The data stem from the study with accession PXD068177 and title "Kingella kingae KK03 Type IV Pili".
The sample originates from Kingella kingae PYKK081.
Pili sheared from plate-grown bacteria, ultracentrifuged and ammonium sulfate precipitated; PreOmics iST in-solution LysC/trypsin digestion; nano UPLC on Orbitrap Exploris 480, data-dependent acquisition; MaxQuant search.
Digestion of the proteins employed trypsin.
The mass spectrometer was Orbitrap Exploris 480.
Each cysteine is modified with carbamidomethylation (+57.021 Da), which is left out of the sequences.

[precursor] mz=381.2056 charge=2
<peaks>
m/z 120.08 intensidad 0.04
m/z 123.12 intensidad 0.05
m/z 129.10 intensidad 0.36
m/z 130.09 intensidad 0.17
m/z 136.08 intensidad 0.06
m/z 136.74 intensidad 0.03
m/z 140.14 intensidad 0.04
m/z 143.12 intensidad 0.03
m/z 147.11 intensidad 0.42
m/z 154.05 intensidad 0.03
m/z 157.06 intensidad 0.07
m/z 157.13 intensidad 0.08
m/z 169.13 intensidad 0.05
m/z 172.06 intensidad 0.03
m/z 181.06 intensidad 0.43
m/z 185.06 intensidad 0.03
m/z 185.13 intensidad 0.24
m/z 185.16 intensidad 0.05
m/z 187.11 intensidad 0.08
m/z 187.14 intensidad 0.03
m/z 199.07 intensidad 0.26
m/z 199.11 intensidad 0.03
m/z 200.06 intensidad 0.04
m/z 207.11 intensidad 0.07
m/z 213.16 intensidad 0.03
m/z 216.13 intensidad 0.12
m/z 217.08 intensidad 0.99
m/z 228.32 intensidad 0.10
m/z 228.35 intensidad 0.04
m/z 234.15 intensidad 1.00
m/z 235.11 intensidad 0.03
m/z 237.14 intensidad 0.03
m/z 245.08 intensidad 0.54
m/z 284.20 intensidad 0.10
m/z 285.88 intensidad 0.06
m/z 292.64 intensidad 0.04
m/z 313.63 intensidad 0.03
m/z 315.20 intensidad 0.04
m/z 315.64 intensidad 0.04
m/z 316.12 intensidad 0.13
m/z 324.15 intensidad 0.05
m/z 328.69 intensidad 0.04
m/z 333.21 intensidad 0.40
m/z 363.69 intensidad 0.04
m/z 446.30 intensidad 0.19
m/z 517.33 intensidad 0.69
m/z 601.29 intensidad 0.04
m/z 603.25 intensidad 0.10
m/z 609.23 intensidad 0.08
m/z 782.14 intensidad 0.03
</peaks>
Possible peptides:
1. DEALVSK: 98%
Calculated monoisotopic mass: 760.3967 Da | Precursor error: -0.0 ppm | Protein: ABC transporter arginine-binding protein (artI_2, A0AAX2J1X4) | Taxon: Kingella kingae | Neutral mass: 760.397 Da | Residues whose order the peaks leave open: D1-E2
Explained peaks:
<peaks>
m/z 120.08 intensidad 0.04 [unknown]
m/z 123.12 intensidad 0.05 [unknown]
m/z 129.10 intensidad 0.36 [y1-H2O]
m/z 130.09 intensidad 0.17 [y1-NH3]
m/z 136.08 intensidad 0.06 [unknown]
m/z 136.74 intensidad 0.03 [unknown]
m/z 140.14 intensidad 0.04 [unknown]
m/z 143.12 intensidad 0.03 [unknown]
m/z 147.11 intensidad 0.42 [y1]
m/z 154.05 intensidad 0.03 [unknown]
m/z 157.06 intensidad 0.07 [unknown]
m/z 157.13 intensidad 0.08 [int. AL-CO]
m/z 169.13 intensidad 0.05 [unknown]
m/z 172.06 intensidad 0.03 [unknown]
m/z 181.06 intensidad 0.43 [unknown]
m/z 185.06 intensidad 0.03 [unknown]
m/z 185.13 intensidad 0.24 [int. AL]
m/z 185.16 intensidad 0.05 [int. LV-CO]
m/z 187.11 intensidad 0.08 [int. VS]
m/z 187.14 intensidad 0.03 [unknown]
m/z 199.07 intensidad 0.26 [unknown]
m/z 199.11 intensidad 0.03 [unknown]
m/z 200.06 intensidad 0.04 [unknown]
m/z 207.11 intensidad 0.07 [unknown]
m/z 213.16 intensidad 0.03 [int. LV]
m/z 216.13 intensidad 0.12 [y2-H2O]
m/z 217.08 intensidad 0.99 [a2]
m/z 228.32 intensidad 0.10 [unknown]
m/z 228.35 intensidad 0.04 [unknown]
m/z 234.15 intensidad 1.00 [y2]
m/z 235.11 intensidad 0.03 [unknown]
m/z 237.14 intensidad 0.03 [unknown]
m/z 245.08 intensidad 0.54 [b2]
m/z 284.20 intensidad 0.10 [int. ALV]
m/z 285.88 intensidad 0.06 [unknown]
m/z 292.64 intensidad 0.04 [unknown]
m/z 313.63 intensidad 0.03 [unknown]
m/z 315.20 intensidad 0.04 [y3-H2O]
m/z 315.64 intensidad 0.04 [unknown]
m/z 316.12 intensidad 0.13 [b3]
m/z 324.15 intensidad 0.05 [unknown]
m/z 328.69 intensidad 0.04 [unknown]
m/z 333.21 intensidad 0.40 [y3]
m/z 363.69 intensidad 0.04 [unknown]
m/z 446.30 intensidad 0.19 [y4]
m/z 517.33 intensidad 0.69 [y5]
m/z 601.29 intensidad 0.04 [unknown]
m/z 603.25 intensidad 0.10 [unknown]
m/z 609.23 intensidad 0.08 [unknown]
m/z 782.14 intensidad 0.03 [unknown]
</peaks>